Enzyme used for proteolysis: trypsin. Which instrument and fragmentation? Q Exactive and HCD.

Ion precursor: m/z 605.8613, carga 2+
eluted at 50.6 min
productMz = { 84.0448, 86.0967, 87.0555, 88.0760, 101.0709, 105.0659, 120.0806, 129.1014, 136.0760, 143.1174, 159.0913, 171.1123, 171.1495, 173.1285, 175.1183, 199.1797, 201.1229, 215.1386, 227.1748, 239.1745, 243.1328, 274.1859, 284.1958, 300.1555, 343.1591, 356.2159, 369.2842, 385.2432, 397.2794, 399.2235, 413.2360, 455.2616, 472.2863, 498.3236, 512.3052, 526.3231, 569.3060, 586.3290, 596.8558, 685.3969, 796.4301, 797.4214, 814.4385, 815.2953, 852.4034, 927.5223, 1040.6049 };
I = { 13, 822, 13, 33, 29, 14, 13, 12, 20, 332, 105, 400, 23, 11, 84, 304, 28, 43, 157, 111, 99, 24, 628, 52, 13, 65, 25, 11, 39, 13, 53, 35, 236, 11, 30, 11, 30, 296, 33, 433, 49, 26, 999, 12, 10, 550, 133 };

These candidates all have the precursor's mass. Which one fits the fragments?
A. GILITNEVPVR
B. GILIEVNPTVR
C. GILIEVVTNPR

B (GILIEVNPTVR).

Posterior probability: 0.99
Explained peaks: 175.1183 y(1), 274.1859 y(2), 472.2863 y(4), 586.3290 y(5), 685.3969 y(6), 814.4385 y(7), 927.5223 y(8), 1040.6049 y(9), 171.1123 b(2), 284.1958 b(3), 397.2794 b(4), 526.3231 b(5), 455.2616 y(4)-NH3, 569.3060 y(5)-NH3, 796.4301 y(7)-H2O, 143.1174 a(2), 369.2842 a(4), 498.3236 a(5), 596.8558 prec-H2O++, 173.1285 int TV-CO, 199.1797 int IL-CO, 201.1229 int TV, 215.1386 int IE-CO, 227.1748 int IL, 243.1328 int IE, 343.1591 int EVN, 356.2159 int LIE, 84.0448 Imm-E-H2O, 86.0967 Imm-L/I, 87.0555 Imm-N